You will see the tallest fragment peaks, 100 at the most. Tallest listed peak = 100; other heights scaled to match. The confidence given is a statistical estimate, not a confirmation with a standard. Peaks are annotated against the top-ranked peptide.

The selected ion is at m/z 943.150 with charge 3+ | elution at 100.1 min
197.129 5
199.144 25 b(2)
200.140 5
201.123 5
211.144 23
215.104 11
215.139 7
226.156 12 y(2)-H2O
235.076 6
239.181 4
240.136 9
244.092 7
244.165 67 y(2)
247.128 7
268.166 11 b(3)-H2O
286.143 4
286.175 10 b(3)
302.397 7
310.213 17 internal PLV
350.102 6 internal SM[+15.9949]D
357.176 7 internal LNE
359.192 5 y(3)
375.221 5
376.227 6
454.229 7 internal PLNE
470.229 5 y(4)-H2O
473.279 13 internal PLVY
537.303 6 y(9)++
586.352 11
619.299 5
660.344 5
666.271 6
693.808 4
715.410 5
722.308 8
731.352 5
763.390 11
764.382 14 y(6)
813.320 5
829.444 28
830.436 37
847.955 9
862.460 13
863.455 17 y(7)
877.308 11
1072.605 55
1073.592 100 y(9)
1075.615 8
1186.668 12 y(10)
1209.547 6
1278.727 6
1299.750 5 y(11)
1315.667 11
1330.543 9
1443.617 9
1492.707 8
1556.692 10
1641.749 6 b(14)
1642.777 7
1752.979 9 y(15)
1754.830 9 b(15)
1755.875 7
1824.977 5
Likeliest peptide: VVSM[+15.9949]DENFHPLNELIPLVYIQ[+0.9840]DPK [75%]; VVSMDENFH[+15.9949]PLNELIPLVYIQ[+0.9840]DPK [10%]; anything else [15%]
Species: Homo sapiens

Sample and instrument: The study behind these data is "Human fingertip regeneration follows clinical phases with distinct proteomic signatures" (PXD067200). This one is from Homo sapiens. enzyme=trypsin. Measurements were performed with Q Exactive HF as the instrument.